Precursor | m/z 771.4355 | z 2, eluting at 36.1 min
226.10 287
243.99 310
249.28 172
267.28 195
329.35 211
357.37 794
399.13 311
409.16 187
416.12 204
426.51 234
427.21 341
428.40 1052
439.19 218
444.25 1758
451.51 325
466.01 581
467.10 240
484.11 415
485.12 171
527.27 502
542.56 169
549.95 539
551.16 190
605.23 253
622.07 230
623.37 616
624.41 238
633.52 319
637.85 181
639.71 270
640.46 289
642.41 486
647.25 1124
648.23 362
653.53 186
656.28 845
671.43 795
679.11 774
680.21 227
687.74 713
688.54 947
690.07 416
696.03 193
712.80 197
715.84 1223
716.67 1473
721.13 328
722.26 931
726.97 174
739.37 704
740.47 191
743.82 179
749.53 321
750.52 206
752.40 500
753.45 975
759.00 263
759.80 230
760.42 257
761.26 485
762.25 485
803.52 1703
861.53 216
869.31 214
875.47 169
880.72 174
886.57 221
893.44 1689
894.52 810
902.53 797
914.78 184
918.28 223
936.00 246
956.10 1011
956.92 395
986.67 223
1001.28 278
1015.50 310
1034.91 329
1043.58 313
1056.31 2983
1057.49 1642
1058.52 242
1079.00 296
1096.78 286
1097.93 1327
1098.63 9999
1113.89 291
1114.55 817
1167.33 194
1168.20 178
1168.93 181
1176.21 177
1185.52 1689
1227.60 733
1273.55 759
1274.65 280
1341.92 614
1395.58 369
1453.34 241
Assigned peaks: y3 +PIK (357.37) | y4 +A (428.40) | y5 +V (527.27) | y6 +E (656.28) | y7 +F (803.52) | y8 +V (902.53) | y10 +PV (1098.63) | y11 +E (1227.60) | b4 (444.25) | b6 +PV (640.46) | b7 +V (739.37) | b8 +F (886.57) | b9 +E (1015.50) | b10 +V (1114.55) | b11 +A (1185.52) | b4-NH3 (427.21) | b6-NH3 (623.37) | a4 (416.12) | b7-NH3 or y13²⁺ (722.26) | b6-NH3 13C (624.41) | b7 13C (740.47)
Top hit: VTNEPVVFEVAPIK
Estimated probability: 0.99
Modifications: none | Formula: C72H116N16O21 | Calculated mass: 1540.8501 Da | Explained intensity: 41% | Bond coverage: 8 of 13

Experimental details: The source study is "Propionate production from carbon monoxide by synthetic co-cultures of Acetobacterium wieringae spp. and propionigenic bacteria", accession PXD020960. Species in the dataset: Acetobacterium wieringae and Anaerotignum neopropionicum DSM 3847. Experimental condition: strain: Acetobacterium wieringae strain JM + Anaerotignum neopropionicum DSM 3847; material: cell pellet; treatment: carbon monoxide with 20 mM acetate; medium: basal medium with 1 mM formate, 0.1 g/L yeast extract, 20 mM acetate, CO/N2/CO2 (50:30:20) headspace; time: day 4; extract: SDS lysate, in-gel trypsin digest; fraction: gel slice 1. Peptides were produced with trypsin as the protease. For these measurements the instrument was LTQ Orbitrap and fragmentation was done by CID. Fragment m/z values are accurate only to about 0.5.